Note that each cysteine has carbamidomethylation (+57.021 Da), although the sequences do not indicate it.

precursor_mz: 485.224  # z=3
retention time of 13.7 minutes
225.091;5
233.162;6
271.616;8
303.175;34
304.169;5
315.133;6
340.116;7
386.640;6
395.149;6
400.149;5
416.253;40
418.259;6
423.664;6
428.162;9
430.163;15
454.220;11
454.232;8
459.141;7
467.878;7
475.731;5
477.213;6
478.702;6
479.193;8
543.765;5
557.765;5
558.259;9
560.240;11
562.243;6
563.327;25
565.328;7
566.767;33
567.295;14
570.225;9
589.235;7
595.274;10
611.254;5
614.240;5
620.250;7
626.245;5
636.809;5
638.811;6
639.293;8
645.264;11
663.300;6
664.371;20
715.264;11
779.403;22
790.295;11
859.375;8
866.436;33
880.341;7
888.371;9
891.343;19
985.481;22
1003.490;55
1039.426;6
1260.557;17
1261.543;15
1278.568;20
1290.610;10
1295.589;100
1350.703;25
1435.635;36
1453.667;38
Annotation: y2 303.175 | b7-18^2+ 386.640 | y3 416.253 | y9-18^2+ 557.765 | y9-17^2+ 558.259 | y4 563.327 | y9^2+ 566.767 | b5-18 570.225 | y10-18^2+ 639.293 | y5 664.371 | y6 779.403 | b7 790.295 | y7 866.436 | b8 891.343 | y8-18 985.481 | y8 1003.490 | b11-18 1261.543 | y10-17 1278.568 | y10 1295.589 | precursor 1453.667
Best candidate: GTYEHSDTFIQR, probability 99%
Formula: C63H92N18O22
Calculated monoisotopic mass: 1452.6634 Da
Intensity explained: 58%
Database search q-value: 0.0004
Residues the ladder does not order: G1-T2, Q11-R12

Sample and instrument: Proteolysis: trypsin.